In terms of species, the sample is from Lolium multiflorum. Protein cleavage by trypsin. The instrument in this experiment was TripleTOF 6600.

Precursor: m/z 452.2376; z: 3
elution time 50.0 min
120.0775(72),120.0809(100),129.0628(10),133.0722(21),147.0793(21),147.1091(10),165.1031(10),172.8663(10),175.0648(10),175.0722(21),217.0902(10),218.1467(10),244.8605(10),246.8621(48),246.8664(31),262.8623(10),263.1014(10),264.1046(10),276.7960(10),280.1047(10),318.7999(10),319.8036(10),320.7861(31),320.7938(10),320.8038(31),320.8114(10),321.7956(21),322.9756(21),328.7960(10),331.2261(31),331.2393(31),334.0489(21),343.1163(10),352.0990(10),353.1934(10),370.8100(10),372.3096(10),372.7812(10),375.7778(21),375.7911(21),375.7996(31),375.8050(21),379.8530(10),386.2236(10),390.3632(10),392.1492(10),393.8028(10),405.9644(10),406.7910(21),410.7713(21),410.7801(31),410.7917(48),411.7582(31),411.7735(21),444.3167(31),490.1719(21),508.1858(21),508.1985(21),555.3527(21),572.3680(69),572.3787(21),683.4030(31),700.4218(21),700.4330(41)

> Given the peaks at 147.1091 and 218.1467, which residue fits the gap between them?
Gap of 71.0376 observed, consistent with residue mass 71.0371 for alanine (A).

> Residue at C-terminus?
K, lysine.

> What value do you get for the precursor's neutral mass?
The expression (m/z − 1.00728) × 3 evaluates to 1353.691 Da.

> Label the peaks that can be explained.
147.1091 -> y1 +K, 218.1467 -> y2 +A, 331.2393 -> y3 +L, 444.3167 -> y4 +I, 572.3787 -> y5 +Q, 700.4330 -> y6 +Q, 175.0722 -> b2 +SS, 508.1985 -> b5 +FDA, 555.3527 -> y5-NH3, 683.4030 -> y6-NH3, 147.0793 -> a2, 120.0809 -> Imm-F

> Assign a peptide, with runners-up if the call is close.
SSFDAFQQILAK (prob. 0.99)

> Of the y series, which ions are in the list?
y1, y2, y3, y4, y5 and y6.